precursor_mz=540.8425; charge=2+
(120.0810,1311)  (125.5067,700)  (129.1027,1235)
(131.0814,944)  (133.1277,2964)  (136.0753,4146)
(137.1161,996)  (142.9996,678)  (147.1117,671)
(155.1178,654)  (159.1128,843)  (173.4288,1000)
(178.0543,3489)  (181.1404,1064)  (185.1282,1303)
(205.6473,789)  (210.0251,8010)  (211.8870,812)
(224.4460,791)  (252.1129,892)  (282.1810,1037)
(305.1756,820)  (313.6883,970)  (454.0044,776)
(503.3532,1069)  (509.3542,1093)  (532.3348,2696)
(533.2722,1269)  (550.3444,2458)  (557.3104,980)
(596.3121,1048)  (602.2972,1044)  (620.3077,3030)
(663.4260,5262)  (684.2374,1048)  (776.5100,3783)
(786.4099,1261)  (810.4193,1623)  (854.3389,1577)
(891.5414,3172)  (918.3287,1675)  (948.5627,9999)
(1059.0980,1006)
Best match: K(+4.03)GDIIQLQR(+6.02)
Estimated confidence: 99%
Modifications: a SILAC label on K1 and a heavy SILAC label on R9
Chemical formula: C40[13C]6H79[2H]4N15O14
Theoretical neutral mass: 1079.6696 Da
Precursor mass error: +0.8 ppm
Backbone bonds with an ion: 6 of 8
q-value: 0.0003
From protein: Bifunctional glutamate/proline--tRNA ligase (EPRS1, P07814)
Location: 666-674
Species: Homo sapiens
Measured neutral mass: 1079.670 Da
Peak assignments:
(120.0810,1311)[unassigned]  (125.5067,700)[unassigned]  (129.1027,1235)[unassigned]
(131.0814,944)[unassigned]  (133.1277,2964)[unassigned]  (136.0753,4146)[unassigned]
(137.1161,996)[unassigned]  (142.9996,678)[unassigned]  (147.1117,671)[unassigned]
(155.1178,654)[unassigned]  (159.1128,843)[unassigned]  (173.4288,1000)[unassigned]
(178.0543,3489)[unassigned]  (181.1404,1064)[y1]  (185.1282,1303)[unassigned]
(205.6473,789)[unassigned]  (210.0251,8010)[unassigned]  (211.8870,812)[unassigned]
(224.4460,791)[unassigned]  (252.1129,892)[unassigned]  (282.1810,1037)[unassigned]
(305.1756,820)[b3]  (313.6883,970)[unassigned]  (454.0044,776)[unassigned]
(503.3532,1069)[unassigned]  (509.3542,1093)[unassigned]  (532.3348,2696)[precursor-NH3^2]
(533.2722,1269)[unassigned]  (550.3444,2458)[y4]  (557.3104,980)[unassigned]
(596.3121,1048)[unassigned]  (602.2972,1044)[unassigned]  (620.3077,3030)[unassigned]
(663.4260,5262)[y5]  (684.2374,1048)[unassigned]  (776.5100,3783)[y6]
(786.4099,1261)[unassigned]  (810.4193,1623)[unassigned]  (854.3389,1577)[unassigned]
(891.5414,3172)[y7]  (918.3287,1675)[unassigned]  (948.5627,9999)[y8]
(1059.0980,1006)[unassigned]

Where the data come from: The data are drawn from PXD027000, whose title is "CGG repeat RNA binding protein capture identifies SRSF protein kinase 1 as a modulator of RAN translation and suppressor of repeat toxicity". Sample species: Homo sapiens. Sample details: strain: HEK293T; material: cells; extract: FLAG pull-down of PP7-tagged RNA. Protein cleavage by trypsin. The peptide ions were fragmented by HCD; the mass spectrometer was Orbitrap Fusion.